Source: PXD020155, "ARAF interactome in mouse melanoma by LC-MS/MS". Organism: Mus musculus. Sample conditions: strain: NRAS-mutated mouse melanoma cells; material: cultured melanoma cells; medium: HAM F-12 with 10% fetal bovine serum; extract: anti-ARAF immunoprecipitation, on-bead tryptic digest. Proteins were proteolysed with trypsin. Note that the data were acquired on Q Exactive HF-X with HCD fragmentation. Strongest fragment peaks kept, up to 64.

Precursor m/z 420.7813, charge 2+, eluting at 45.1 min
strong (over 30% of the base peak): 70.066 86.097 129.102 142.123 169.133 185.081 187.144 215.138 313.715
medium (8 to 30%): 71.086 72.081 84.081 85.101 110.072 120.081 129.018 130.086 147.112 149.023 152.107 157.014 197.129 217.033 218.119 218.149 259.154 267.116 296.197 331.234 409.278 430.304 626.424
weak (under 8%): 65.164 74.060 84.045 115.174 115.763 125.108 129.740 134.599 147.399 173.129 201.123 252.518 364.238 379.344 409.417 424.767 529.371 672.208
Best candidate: LTPVVLAK (confidence 99%)
PTMs: none | Elemental formula: C40H73N9O10 | Monoisotopic mass: 839.5480 Da | Precursor mass error: +0.0 ppm | Explained intensity: 62% | Bonds covered: 7 of 7 | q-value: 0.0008 | Protein match: Dynactin subunit 2 (Dctn2, Q99KJ8)
What each peak is:
  86.097 imm(L/I)
  313.715 y6²⁺
  187.144 a2
  129.102 y1-H2O
  70.066 imm(P)
  215.138 b2
  296.197 internal PVV
  84.081 imm(K-NH3)
  197.129 b2-H2O
  430.304 y4
  626.424 y6
  147.112 y1
  130.086 y1-NH3
  331.234 y3
  218.149 y2
  409.278 internal PVVL
  72.081 imm(V)
  74.060 imm(T)
  529.371 y5
  364.238 y7²⁺
  201.123 y2-NH3